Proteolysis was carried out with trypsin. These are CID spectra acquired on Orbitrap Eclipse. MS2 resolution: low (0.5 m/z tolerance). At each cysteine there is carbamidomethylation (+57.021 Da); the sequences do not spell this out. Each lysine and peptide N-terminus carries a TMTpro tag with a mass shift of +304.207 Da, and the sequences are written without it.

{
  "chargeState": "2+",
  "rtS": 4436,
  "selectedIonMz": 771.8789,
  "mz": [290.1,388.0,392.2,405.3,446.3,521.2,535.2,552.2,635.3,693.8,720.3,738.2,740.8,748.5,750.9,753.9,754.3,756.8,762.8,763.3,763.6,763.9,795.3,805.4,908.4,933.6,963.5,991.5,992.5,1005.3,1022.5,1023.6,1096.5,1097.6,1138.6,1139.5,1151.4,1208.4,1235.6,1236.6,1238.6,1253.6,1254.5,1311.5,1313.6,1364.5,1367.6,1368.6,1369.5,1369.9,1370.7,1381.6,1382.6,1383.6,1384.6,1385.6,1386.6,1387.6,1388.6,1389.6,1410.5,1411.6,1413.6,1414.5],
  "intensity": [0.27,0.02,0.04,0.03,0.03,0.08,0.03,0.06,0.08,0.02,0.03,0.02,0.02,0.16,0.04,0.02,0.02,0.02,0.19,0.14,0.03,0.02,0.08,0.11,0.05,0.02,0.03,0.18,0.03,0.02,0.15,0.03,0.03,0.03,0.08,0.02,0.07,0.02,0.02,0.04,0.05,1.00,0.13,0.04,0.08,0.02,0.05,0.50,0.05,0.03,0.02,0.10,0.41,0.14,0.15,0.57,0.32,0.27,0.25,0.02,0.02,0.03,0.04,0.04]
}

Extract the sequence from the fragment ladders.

The 2+ precursor ion, m/z 771.8789, has neutral mass 1541.743 Da.

y series (read from the C-terminus; start 19.018, water plus a proton):
y2 290.1: +271.1 = a gap that fits D + R (order open)
y3 405.3: +115.2 = D
y4 552.2: +146.9 = F
y6 795.3: +243.1 = a gap that fits D + Q, or E + N, or G + W, or R + S (order open)
y7 908.4: +113.1 = L/I
y8 1022.5: +114.1 = N
y9 1151.4: +128.9 = E
Interval from the last y ion to the full peptide (MH+): 391.4 = S with the terminal +304.21

b series, reading in from the N-terminus, initial value a proton (1.007):
b1 392.2: +391.2 = S with the terminal +304.21
b2 521.2: +129.0 = E
b3 635.3: +114.1 = N
b4 748.5: +113.2 = L/I
b5 805.4: +56.9 = G
b6 991.5: +186.1 = W
b7 1138.6: +147.1 = F
b8 1253.6: +115.0 = D
b9 1368.6: +115.0 = D
From the last b ion to the whole peptide (MH+ - H2O): 156.1 = R

Matched peptide: SENLGWFDDR. Calculated mass: 1541.744 Da. Telling L from I takes more than these masses.

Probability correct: 99%
Peaks accounted for:
ion	m/z
y2	290.1
b1	392.2
y3	405.3
b2	521.2
y4-NH3	535.2
y4	552.2
b3	635.3
b4	748.5
prec-H2O^2	762.8
y6	795.3
b5	805.4
y7	908.4
a6	963.5
b6	991.5
b6 13C	992.5
y8	1022.5
y8 13C	1023.6
b7	1138.6
b7 13C	1139.5
y9	1151.4
b8-H2O	1235.6
b8-NH3	1236.6
b8	1253.6
b8 13C	1254.5
b9	1368.6
b9 13C	1369.5